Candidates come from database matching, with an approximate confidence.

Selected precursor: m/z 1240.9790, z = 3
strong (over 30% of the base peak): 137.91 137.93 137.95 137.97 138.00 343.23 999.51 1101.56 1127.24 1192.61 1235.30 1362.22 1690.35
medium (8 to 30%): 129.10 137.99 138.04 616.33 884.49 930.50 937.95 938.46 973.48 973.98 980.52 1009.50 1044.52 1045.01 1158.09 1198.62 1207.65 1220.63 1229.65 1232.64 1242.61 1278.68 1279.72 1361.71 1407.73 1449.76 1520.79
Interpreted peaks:
343.23  y3 +PVK
616.33  y6 +SGE
980.52  y9 +RHA
1207.65  y11 +NI
1278.68  y12 +A
1407.73  y13 +E
1361.71  y26^2
884.49  b8
999.51  b9 +D
937.95  b17^2
973.48  b18^2 +A
1044.52  b20^2 +AA
129.10  y1-H2O
1362.22  b26-H2O^2
1235.30  p-NH3^3
938.46  b17^2 iso1
973.98  b18^2 iso1
Sequence: LGVRESLEDQTMNMAKAAAALIEANIRHASGEPVK
Posterior probability: 0.90
PTMs: none
Elemental formula: C157H266N48O52S2
Theoretical neutral mass: 3719.9087 Da
Precursor error: +1.7 ppm
Explained intensity: 38%
Backbone bonds with an ion: 11 of 34
Protein: L-fucose isomerase (fucI, B2UN39)
Position in protein: 19-53
Taxon: Akkermansia muciniphila
Observed mass: 3719.915 Da
Order not shown by the fragments: L1-E8, Q10-A17, N25-I26, R27-A29, S30-E32, P33-K35

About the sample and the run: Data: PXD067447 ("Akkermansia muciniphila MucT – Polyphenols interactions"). The sample was taken from Akkermansia muciniphila ATCC BAA-835. The peptides result from digestion with trypsin. Instrument: Orbitrap Exploris 480, HCD.